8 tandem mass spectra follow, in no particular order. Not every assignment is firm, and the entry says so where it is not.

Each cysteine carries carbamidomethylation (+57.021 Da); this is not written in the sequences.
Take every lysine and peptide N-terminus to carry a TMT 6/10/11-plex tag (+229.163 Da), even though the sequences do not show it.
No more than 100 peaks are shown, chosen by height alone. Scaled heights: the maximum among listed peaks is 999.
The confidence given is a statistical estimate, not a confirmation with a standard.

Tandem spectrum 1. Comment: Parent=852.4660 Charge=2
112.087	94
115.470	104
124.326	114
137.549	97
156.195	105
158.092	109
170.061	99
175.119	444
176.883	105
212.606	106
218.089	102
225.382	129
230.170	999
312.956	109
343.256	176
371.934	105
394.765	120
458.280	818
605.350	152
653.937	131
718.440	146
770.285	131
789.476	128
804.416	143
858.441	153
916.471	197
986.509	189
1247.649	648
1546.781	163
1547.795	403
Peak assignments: y1 +R = 175.119 | y10 = 858.441 | y12 +AG = 986.509 | b1 +L = 343.256 | b2 +D = 458.280 | b3 +F = 605.350 | b4 +L = 718.440 | b5 +A = 789.476 | y1-NH3 = 158.092 | immonium R-NH3 = 112.087 | intact tag = 230.170
Shortlist:
1) LDFLAGPGSLGGASGR | 90%
Elemental formula: C72[13C]4H123N20[15N]O23

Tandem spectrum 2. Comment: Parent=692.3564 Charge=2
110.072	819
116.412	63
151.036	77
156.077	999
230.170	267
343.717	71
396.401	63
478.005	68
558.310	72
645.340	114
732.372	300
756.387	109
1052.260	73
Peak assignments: y1 +H = 156.077 | b3 +DNV = 558.310 | b4 +S = 645.340 | b5 +S = 732.372 | immonium H = 110.072 | intact tag = 230.170
Shortlist:
1) DNVSSPGGATIH | 85%
2) other | 15%
Elemental formula: C55[13C]4H95N16[15N]O21

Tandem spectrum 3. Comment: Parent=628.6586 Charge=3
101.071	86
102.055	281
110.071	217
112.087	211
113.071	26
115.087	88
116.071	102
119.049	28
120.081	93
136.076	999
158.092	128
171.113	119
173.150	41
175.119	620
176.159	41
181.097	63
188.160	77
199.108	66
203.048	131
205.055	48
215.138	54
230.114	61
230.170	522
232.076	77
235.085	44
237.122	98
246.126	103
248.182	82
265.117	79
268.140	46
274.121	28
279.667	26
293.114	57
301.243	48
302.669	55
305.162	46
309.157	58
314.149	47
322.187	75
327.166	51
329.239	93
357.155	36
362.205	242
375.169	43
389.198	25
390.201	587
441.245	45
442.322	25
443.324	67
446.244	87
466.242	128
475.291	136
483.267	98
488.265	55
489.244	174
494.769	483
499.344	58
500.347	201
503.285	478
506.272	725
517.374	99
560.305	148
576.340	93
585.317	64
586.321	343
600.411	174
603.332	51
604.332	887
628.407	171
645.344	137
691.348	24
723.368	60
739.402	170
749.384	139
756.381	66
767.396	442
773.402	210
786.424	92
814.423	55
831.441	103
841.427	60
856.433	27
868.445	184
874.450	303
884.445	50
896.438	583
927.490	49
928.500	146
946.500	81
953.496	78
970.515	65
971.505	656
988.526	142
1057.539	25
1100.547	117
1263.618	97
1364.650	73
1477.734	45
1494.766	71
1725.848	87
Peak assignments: y1 +R = 175.119 | y2 +F = 322.187 | y4 +PS = 506.272 | y7++ +TQR = 446.244 | y8 +P = 988.526 | y8++ = 494.769 | y11++ +TYE = 691.348 | y12 +L = 1494.766 | b1 +C = 390.201 | b2 +L = 503.285 | b3 +T = 604.332 | b4 +Y = 767.396 | b5 +E = 896.438 | y1-NH3 = 158.092 | y2-NH3 = 305.162 | y4-H2O = 488.265 | y4-NH3 = 489.244 | y5-NH3 = 645.344 | y6-NH3 = 773.402 | y7-NH3 = 874.450 | y8-H2O = 970.515 | y8-NH3 = 971.505 | y9-NH3 = 1100.547 | y10-NH3 = 1263.618 | y11-NH3 = 1364.650 | y12-NH3 = 1477.734 | b3-H2O = 586.321 | b4-H2O = 749.384 | a1 = 362.205 | a2 = 475.291 | a3 = 576.340 | a4 = 739.402 | a5 = 868.445 | internal PT-CO = 171.113 | internal PT-H2O = 181.097 | internal PT = 199.108 | internal LT = 215.138 | internal TQ = 230.114 | internal TY-CO = 237.122 | internal TY = 265.117 | internal YE = 293.114 | internal PTQ-H2O = 309.157 | internal PTQ = 327.166 | internal PTQR = 483.267 | immonium Q = 101.071 | immonium E = 102.055 | immonium R-NH3 = 112.087 | immonium F = 120.081 | immonium Y = 136.076 | intact tag = 230.170
Shortlist:
1) CLTYEPTQRPSFR | 99%
Elemental formula: C80[13C]4H131N22[15N]O24S

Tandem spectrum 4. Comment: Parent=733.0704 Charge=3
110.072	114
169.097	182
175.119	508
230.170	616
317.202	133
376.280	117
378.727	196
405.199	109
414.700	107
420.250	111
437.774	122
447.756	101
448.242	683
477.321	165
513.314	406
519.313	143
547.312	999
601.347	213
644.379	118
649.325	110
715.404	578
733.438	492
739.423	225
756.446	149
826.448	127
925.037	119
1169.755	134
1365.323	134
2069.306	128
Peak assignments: y1 +R = 175.119 | y4 +PQL = 513.314 | y6 +SR = 756.446 | y6++ = 378.727 | b1 +S = 317.202 | b2 +M = 448.242 | b3 +V = 547.312 | b5 +PA = 715.404 | y6-NH3 = 739.423 | a2 = 420.250 | a3 = 519.313 | internal PA = 169.097 | intact tag = 230.170
Shortlist:
1) SMVPALQQELDSRPQLR | 90%
Elemental formula: C91[13C]4H162N27[15N]O29S

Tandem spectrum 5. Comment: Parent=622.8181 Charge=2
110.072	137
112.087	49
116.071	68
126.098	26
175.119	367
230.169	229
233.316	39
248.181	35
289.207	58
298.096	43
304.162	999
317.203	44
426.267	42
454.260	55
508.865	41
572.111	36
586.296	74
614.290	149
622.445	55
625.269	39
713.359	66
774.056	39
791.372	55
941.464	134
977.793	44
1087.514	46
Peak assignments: y1 +R = 175.119 | y2 +E = 304.162 | y6 = 791.372 | b1 +S = 317.203 | b2 +H = 454.260 | b3 +C = 614.290 | b4 +V = 713.359 | b6 +ID = 941.464 | a1 = 289.207 | a2 = 426.267 | a3 = 586.296 | internal HC = 298.096 | immonium H = 110.072 | immonium R-NH3 = 112.087 | intact tag = 230.169
Shortlist:
1) SHCVIDER | 99%
Elemental formula: C48[13C]4H86N15[15N]O17S

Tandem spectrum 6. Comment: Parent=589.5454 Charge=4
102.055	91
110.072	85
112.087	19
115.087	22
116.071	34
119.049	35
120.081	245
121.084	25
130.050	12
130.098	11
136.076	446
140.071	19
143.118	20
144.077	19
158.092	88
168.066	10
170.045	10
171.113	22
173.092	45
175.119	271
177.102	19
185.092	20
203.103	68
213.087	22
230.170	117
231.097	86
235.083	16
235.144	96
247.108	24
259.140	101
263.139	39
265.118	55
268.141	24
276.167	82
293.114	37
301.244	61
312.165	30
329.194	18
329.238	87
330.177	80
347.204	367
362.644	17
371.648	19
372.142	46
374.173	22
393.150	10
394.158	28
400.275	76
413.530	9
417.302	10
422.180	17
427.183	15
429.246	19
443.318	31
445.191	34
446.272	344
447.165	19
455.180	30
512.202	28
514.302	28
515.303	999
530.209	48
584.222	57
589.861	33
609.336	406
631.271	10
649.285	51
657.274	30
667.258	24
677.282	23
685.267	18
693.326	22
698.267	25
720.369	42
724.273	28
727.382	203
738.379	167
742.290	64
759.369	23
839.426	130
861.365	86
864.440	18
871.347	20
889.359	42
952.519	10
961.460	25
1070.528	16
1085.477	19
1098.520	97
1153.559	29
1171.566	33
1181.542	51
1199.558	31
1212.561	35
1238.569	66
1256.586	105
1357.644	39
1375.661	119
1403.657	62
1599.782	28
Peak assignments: y1 +R = 175.119 | y2 +T = 276.167 | y3 +A = 347.204 | y4 +V = 446.272 | y5 +Y = 609.336 | y6 +E = 738.379 | y7 +T = 839.426 | y8 +L = 952.519 | b1 +V = 329.238 | b2 +A = 400.275 | b3 +D = 515.303 | b5 +PD = 727.382 | b6 +H = 864.440 | b7 +D[Dehydrated] = 961.460 | b8 +H = 1098.520 | b9 +T = 1199.558 | b10 +G = 1256.586 | b11 +F = 1403.657 | y1-NH3 = 158.092 | y2-NH3 = 259.140 | y3-H2O = 329.194 | y3-NH3 = 330.177 | y4-NH3 = 429.246 | y6-H2O = 720.369 | b10-H2O = 1238.569 | b11-H2O++ = 693.326 | b13-H2O = 1599.782 | a1 = 301.244 | a8 = 1070.528 | a9 = 1171.566 | a11 = 1375.661 | internal VA-CO = 143.118 | internal VA = 171.113 | internal AT = 173.092 | internal DP-CO = 185.092 | internal TE-CO = 203.103 | internal DP = 213.087 | internal TE = 231.097 | internal HD[Dehydrated] = 235.083 | internal YV-CO = 235.144 | internal YV = 263.139 | internal EY-CO = 265.118 | internal EY = 293.114 | internal HD[Dehydrated]H = 372.142 | internal D[Dehydrated]HTG = 393.150 | internal PDHD[Dehydrated] = 447.165 | internal PDHD[Dehydrated]H = 584.222 | internal PDHD[Dehydrated]HT = 685.267 | immonium E = 102.055 | immonium H = 110.072 | immonium R-NH3 = 112.087 | immonium F = 120.081 | immonium Y = 136.076 | intact tag = 230.170 | immonium F isotope = 121.084
Shortlist:
1) VADPDHD[Dehydrated]HTGFLTEYVATR | 90%
Elemental formula: C102[13C]4H156N27[15N]O33

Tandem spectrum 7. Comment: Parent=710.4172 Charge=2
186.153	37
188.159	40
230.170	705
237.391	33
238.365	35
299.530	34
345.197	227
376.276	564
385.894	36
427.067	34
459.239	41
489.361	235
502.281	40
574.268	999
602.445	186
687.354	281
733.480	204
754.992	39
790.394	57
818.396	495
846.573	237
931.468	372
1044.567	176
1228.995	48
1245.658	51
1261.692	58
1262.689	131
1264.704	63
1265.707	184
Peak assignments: y1 +K = 376.276 | y2 +I = 489.361 | y3 +L = 602.445 | y4 +M = 733.480 | y5 +I = 846.573 | b1 +D = 345.197 | b2 +N = 459.239 | b3 +D = 574.268 | b4 +I = 687.354 | b5 +M = 818.396 | b6 +L = 931.468 | b7 +I = 1044.567 | a5 = 790.394 | intact tag = 230.170
Shortlist:
1) DNDIMLIK | 99%
Elemental formula: C57[13C]8H112N12[15N]2O18S

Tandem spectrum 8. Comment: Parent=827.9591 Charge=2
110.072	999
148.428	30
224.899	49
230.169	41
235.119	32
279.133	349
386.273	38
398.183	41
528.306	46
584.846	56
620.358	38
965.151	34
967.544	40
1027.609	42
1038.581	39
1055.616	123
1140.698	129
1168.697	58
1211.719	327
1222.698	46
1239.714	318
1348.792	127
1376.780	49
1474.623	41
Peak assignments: y2 +PY = 279.133 | b1 +R = 386.273 | b7 = 1055.616 | b7++ = 528.306 | b8 +L = 1168.697 | b8++ = 584.846 | b9 +A = 1239.714 | b9++ = 620.358 | b10 +H = 1376.780 | y3-H2O = 398.183 | b6-NH3 = 967.544 | b7-NH3 = 1038.581 | b9-NH3 = 1222.698 | a7 = 1027.609 | a8 = 1140.698 | a10 = 1348.792 | internal HP = 235.119 | immonium H = 110.072 | intact tag = 230.169
Shortlist:
1) RIEVEQALAHPY | 80%
2) other | 20%

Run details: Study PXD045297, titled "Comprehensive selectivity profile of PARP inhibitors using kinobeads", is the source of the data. The sample was taken from Homo sapiens. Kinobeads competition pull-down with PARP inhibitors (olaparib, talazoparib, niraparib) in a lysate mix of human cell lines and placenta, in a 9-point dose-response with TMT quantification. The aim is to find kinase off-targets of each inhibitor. The digestion used trypsin.